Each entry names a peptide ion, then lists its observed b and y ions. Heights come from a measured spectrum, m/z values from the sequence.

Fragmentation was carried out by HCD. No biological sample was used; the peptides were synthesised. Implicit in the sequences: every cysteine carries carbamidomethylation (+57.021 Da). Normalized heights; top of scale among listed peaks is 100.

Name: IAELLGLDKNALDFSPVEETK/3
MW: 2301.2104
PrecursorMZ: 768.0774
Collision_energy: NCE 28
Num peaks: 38
147.113 4 y1
185.128 57 b2
248.160 19 y2
314.171 99 b3
351.687 24 y6++
377.203 12 y3
395.203 6 y7++
427.255 56 b4
506.246 19 y4
534.308 7 b10++
540.339 13 b5
569.827 9 b11++
597.361 10 b6
605.314 7 y5
683.882 8 b13++
702.367 100 y6
710.445 7 b7
739.380 11 y13++
789.399 64 y7
796.894 15 y14++
825.472 9 b8
853.436 9 y15++
881.947 81 y16++
936.467 58 y8
938.489 55 y17++
953.567 3 b9
995.031 19 y18++
1051.494 88 y9
1059.552 26 y19++
1067.609 9 b10
1095.070 18 y20++
1138.647 33 b11
1164.578 30 y10
1235.615 13 y11
1251.731 4 b12
1349.658 16 y12
1366.758 9 b13
1600.858 2 b15

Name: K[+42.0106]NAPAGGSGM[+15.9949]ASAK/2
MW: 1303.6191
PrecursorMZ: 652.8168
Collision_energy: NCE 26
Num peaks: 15
147.113 3 y1
218.150 2 y2
285.156 54 b2
305.182 3 y3
356.193 88 b3
475.224 10 y11++
510.743 18 y12++
524.283 6 b5
724.329 4 y8
725.358 3 b8
781.351 15 y9
852.388 8 y10
949.441 100 y11
1020.478 26 y12
1134.521 5 y13

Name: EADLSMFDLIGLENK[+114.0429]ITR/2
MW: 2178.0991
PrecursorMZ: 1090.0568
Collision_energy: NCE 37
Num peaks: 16
175.119 11 y1
276.167 5 y2
316.114 20 b3
389.251 4 y3
631.389 6 y4
745.432 21 y5
874.474 15 y6
909.366 4 b8
987.558 14 y7
1044.580 100 y8
1157.664 43 y9
1270.748 28 y10
1385.775 30 y11
1532.843 21 y12
1663.884 10 y13
1750.916 7 y14

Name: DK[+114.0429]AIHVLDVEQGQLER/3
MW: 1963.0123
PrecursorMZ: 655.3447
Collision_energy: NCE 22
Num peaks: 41
175.119 9 y1
301.666 2 y5++
304.162 11 y2
340.180 6 b5++
358.172 9 b2
365.696 19 y6++
389.714 19 b6++
417.246 19 y3
429.209 4 b3
430.217 14 y7++
446.256 26 b7++
479.751 11 y8++
503.769 56 b8++
537.265 3 y9++
542.293 7 b4
545.304 14 y4
553.304 59 b9++
593.807 7 y10++
602.326 100 y5
617.825 82 b10++
643.341 8 y11++
679.352 12 b5
681.854 62 b11++
710.365 16 b12++
711.870 16 y12++
730.384 84 y6
768.412 8 y13++
774.394 13 b13++
778.421 13 b6
803.931 35 y14++
830.936 8 b14++
859.427 56 y7
891.505 12 b7
895.458 11 b15++
958.495 13 y8
1006.532 23 b8
1073.522 24 y9
1105.600 21 b9
1186.606 8 y10
1234.643 13 b10
1285.675 2 y11

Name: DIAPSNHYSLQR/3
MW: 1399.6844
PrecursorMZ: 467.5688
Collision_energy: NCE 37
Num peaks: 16
175.119 37 y1
229.118 63 b2
300.155 2 b3
303.178 11 y2
402.212 34 y6++
416.262 13 y3
459.233 10 y7++
502.749 22 y8++
503.294 76 y4
551.275 40 y9++
586.794 9 y10++
666.357 100 y5
803.416 40 y6
917.459 19 y7
1004.491 36 y8
1101.544 3 y9

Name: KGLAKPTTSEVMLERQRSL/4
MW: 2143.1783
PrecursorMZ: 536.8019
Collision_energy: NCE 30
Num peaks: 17
132.102 10 y1
298.200 3 b6++
330.201 6 y5++
348.724 3 b7++
370.245 10 b4
498.340 13 b5
516.785 10 y8++
549.622 32 y14+++
566.319 23 y9++
592.321 10 y15+++
630.840 13 y10++
653.695 10 y17+++
672.702 100 y18+++
674.356 39 y11++
724.880 45 y12++
775.404 16 y13++
823.930 68 y14++

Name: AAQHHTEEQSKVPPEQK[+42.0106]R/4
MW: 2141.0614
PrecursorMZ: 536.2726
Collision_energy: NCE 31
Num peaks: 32
143.081 7 b2
175.119 2 y1
345.224 2 y2
350.193 11 y5++
388.178 6 b7++
398.719 100 y6++
408.199 2 b4
448.253 2 y7++
449.553 7 b12+++
452.699 5 b8++
473.283 10 y3
481.904 8 b13+++
516.728 7 b9++
545.258 5 b5
555.817 2 y9++
560.244 6 b10++
602.326 7 y4
624.292 12 b11++
624.650 4 y15+++
646.306 3 b6
667.336 2 y16+++
673.826 14 b12++
684.367 3 y11++
691.015 3 y17+++
699.378 41 y5
775.348 2 b7
796.431 55 y6
867.942 1 y14++
895.500 5 y7
904.391 4 b8
1032.449 5 b9
1119.481 3 b10

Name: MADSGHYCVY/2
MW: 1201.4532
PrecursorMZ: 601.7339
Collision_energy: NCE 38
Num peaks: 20
182.081 100 y1
203.085 62 b2
281.150 14 y2
300.116 3 b6++
318.112 16 b3
381.647 2 b7++
405.144 3 b4
441.180 9 y3
461.663 2 b8++
462.165 3 b5
599.224 55 b6
604.244 8 y4
741.302 7 y5
762.288 36 b7
798.324 3 y6
885.356 5 y7
922.318 26 b8
1000.383 5 y8
1021.387 1 b9
1071.420 7 y9

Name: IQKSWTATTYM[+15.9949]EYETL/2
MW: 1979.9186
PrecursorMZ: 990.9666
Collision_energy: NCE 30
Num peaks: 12
132.102 40 y1
233.150 100 y2
242.150 75 b2
370.245 33 b3
457.277 33 b4
728.842 31 b12++
744.404 51 b6
815.441 42 b7
916.489 25 b8
1180.600 20 b10
1456.678 23 b12
1739.783 14 y14

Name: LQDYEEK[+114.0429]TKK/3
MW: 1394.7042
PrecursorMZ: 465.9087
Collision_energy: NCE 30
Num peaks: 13
147.113 20 y1
242.150 15 b2
275.208 6 y2
357.177 6 b3
376.255 8 y3
438.743 7 y6++
520.275 30 y7++
577.788 100 y8++
618.393 13 y4
641.817 33 y9++
747.436 15 y5
876.479 22 y6
1039.542 6 y7

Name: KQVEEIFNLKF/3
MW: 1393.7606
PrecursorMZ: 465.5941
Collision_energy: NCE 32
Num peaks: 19
166.086 24 y1
243.140 2 b4++
257.161 8 b2
261.158 3 y4++
294.181 54 y2
307.661 1 b5++
334.692 6 y5++
356.229 24 b3
407.265 20 y3
485.272 24 b4
521.308 42 y4
614.314 100 b5
668.377 51 y5
727.398 41 b6
781.461 5 y6
874.467 3 b7
910.503 1 y7
988.510 2 b8
1101.594 2 b9

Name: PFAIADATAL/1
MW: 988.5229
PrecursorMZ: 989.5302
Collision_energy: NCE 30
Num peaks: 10
203.139 2 y2
245.128 33 b2
304.187 2 y3
316.166 100 b3
429.250 30 b4
500.287 16 b5
615.314 26 b6
686.351 13 b7
787.398 6 b8
858.436 5 b9